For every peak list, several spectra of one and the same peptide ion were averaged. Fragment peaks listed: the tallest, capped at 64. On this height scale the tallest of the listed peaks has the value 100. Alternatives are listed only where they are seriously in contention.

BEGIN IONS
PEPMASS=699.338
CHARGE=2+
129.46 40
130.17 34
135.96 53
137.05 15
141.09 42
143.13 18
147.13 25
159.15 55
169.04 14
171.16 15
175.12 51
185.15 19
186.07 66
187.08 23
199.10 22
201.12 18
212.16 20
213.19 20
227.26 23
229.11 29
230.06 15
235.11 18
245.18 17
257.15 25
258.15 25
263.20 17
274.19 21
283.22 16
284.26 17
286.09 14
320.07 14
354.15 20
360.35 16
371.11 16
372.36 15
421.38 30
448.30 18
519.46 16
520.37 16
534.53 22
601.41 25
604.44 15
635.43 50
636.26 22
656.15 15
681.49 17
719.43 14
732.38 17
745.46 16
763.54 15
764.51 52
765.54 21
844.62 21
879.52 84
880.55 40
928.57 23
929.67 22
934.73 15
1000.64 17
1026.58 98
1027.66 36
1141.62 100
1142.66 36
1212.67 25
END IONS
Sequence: GGAADFDETLFVR
Confidence: high
Modified residues: none
Formula: C62H92N16O21
Monoisotopic mass: 1396.6623 Da
Intensity explained: 47%
Order not shown by the fragments: G1-A3
Marked peaks:
* 175.12 = y1
* 186.07 = b3
* 229.11 = a4
* 257.15 = b4
* 274.19 = y2
* 354.15 = b5-H2O
* 421.38 = y3
* 534.53 = y4
* 635.43 = y5
* 636.26 = y5 13C
* 764.51 = y6
* 765.54 = y6 13C
* 879.52 = y7
* 880.55 = y7 13C
* 1026.58 = y8
* 1027.66 = y8 13C
* 1141.62 = y9
* 1142.66 = y9 13C
* 1212.67 = y10

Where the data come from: The sample is from Zea mays. The data were collected using HCD fragmentation. MS2 resolution: low (0.5 m/z tolerance).